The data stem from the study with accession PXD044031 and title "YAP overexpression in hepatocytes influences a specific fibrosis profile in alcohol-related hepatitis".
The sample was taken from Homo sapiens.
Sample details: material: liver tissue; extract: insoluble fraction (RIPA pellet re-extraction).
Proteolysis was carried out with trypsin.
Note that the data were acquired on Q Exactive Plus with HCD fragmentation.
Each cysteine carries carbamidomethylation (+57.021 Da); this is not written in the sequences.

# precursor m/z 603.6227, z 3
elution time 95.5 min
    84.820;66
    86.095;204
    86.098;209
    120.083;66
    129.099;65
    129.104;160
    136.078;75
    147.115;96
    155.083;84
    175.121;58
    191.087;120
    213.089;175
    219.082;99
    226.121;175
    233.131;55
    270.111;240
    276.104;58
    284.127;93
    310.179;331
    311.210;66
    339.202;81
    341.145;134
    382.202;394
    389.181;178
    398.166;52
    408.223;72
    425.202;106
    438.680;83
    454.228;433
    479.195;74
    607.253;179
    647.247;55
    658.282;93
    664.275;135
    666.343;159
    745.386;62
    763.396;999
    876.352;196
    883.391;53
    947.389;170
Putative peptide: M(+15.99)APYQGPDAVPGALDYK
Reliability: secure, 99%
Modified residues: oxidation on M1
Molecular formula: C81H121N19O26S
Explained intensity: 72%
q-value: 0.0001
From protein: Alpha-actinin-4 (ACTN4, O43707)
Position in protein: 883-899
Species: Homo sapiens
Residues the ladder does not order: M1-A2, P3-Y4, P7-D8, G12-L14
Peaks accounted for:
ion	m/z
y1	147.115
y2	310.179
y3	425.202
y6	666.343
y7	763.396
y7++	382.202
b2	219.082
b4	479.195
b5	607.253
b6	664.275
b8	876.352
b9	947.389
y7-H2O	745.386
b6-NH3	647.247
b9-CH4SO	883.391
a2	191.087
int. PGAL	339.202
int. GPDA	341.145
int. PYQ	389.181
int. QGPD	398.166
int. PGALD	454.228
int. PYQGPD	658.282
immonium L/I	86.095
immonium Y	136.078